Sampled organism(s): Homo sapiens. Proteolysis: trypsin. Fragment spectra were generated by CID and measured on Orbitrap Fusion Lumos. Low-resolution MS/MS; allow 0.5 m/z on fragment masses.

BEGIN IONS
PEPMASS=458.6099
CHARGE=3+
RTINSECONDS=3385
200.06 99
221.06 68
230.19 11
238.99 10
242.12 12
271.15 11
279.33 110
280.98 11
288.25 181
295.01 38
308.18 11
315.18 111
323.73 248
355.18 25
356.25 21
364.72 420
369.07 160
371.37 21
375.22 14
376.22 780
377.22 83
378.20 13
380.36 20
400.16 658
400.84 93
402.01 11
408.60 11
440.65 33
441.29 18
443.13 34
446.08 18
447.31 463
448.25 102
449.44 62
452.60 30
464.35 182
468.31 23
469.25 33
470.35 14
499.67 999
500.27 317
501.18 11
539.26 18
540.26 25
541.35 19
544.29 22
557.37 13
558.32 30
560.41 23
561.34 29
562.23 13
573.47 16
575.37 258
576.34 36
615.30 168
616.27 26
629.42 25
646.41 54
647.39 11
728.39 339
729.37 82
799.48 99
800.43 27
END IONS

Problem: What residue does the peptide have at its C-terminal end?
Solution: K, that is, lysine.

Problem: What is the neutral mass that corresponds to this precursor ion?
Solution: 1372.808 Da, the result of (m/z minus 1.00728) times 3.

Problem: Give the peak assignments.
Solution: 288.25 [y3^2], 323.73 [y4^2], 364.72 [b6^2], 376.22 [y1], 377.22 [y1+i], 380.36 [y5^2], 400.16 [b7^2], 447.31 [y2], 448.25 [y2+i], 464.35 [b8^2 or y7-H2O^2], 499.67 [b9^2], 558.32 [y3-NH3], 575.37 [y3], 576.34 [y3+i], 615.30 [b5], 616.27 [b5+i], 629.42 [y4-NH3], 646.41 [y4], 647.39 [y4+i], 728.39 [b6], 729.37 [b6+i], 799.48 [b7], 800.43 [b7+i]

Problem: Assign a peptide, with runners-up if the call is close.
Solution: [TMT6plex]-GAADAIAQAK[TMT6plex]
Chance of being right: 99%

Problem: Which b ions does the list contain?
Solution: b5, b6, b7 and b9.

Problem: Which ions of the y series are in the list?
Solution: y1, y2, y3, y4 and y5.